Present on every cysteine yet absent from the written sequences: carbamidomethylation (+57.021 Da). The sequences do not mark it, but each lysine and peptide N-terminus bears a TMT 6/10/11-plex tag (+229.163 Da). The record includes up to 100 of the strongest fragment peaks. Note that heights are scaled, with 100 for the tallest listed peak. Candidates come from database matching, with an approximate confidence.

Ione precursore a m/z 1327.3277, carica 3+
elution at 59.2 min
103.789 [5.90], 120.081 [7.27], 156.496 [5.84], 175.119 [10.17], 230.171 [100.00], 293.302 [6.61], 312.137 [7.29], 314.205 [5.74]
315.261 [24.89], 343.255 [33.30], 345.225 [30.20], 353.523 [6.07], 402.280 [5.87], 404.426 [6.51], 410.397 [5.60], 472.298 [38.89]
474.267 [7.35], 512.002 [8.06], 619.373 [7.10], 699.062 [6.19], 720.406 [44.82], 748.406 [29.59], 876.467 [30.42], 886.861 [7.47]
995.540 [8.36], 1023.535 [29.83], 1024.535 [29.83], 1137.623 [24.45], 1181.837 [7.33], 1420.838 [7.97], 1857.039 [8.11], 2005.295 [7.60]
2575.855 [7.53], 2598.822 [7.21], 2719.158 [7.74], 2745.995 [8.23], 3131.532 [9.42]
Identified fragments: 120.081 (Imm-F), 175.119 (y1+), 230.171 (cleaved tag), 315.261 (a1+), 343.255 (b1+), 345.225 (y3+), 472.298 (b2+), 474.267 (y4+), 720.406 (y6+), 748.406 (b4+), 876.467 (b5+), 995.540 (a6+), 1023.535 (b6+), 1024.535 (b6+ isotope)
ID: IEFEQFLPM[+15.9949]MQAISNNKDQGGYEDFVEGLR (toss-up, 50%); else IEFEQFLPMM[+15.9949]QAISNNKDQGGYEDFVEGLR (toss-up, 40%)
The peaks do not settle the modification site.
Precursor neutral mass: 3978.961 Da

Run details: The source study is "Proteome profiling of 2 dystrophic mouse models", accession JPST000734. The sample was taken from Mus musculus. For digestion, trypsin was used. Instrument: Q Exactive; fragmentation: HCD.